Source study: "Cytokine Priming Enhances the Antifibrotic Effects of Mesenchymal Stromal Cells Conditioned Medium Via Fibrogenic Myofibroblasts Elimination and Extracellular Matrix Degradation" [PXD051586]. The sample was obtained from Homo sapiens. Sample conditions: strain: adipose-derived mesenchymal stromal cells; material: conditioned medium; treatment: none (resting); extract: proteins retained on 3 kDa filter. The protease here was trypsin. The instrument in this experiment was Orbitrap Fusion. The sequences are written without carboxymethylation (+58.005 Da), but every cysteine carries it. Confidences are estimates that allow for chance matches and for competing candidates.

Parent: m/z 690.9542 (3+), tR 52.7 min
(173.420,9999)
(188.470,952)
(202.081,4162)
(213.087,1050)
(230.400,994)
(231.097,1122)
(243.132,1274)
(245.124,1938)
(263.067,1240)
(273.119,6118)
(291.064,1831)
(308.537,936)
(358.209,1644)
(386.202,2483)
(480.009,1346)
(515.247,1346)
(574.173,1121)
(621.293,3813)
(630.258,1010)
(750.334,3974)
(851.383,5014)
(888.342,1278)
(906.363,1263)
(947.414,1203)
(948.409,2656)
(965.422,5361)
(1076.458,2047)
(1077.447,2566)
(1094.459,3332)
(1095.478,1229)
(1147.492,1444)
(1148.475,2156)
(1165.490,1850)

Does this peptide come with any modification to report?
No modifications to list.

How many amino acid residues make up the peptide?
Residue count: 19.

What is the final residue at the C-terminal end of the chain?
K (lysine).

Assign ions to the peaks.
202.08 -> b3, 213.09 -> internal ET-H2O, 231.10 -> internal ET, 243.13 -> internal IE, 245.12 -> a4, 263.07 -> internal EC-CO, 273.12 -> b4, 291.06 -> internal EC, 358.21 -> a5, 386.20 -> b5, 515.25 -> b6, 621.29 -> y5, 750.33 -> y6, 851.38 -> y7, 888.34 -> b9-H2O, 906.36 -> b9, 947.41 -> y8-H2O, 948.41 -> y8-NH3, 965.42 -> y8, 1076.46 -> y9-H2O, 1077.45 -> y9-NH3, 1094.46 -> y9, 1147.49 -> y10-H2O, 1148.48 -> y10-NH3, 1165.49 -> y10

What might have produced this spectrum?
SGGAIECETAENTEECIAK
Confidence: 0.99

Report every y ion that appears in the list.
y5, y6, y7, y8, y9 and y10.

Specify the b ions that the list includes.
b3, b4, b5, b6 and b9.

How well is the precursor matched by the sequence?
Error +0.1 ppm vs. calculated m/z 690.9541.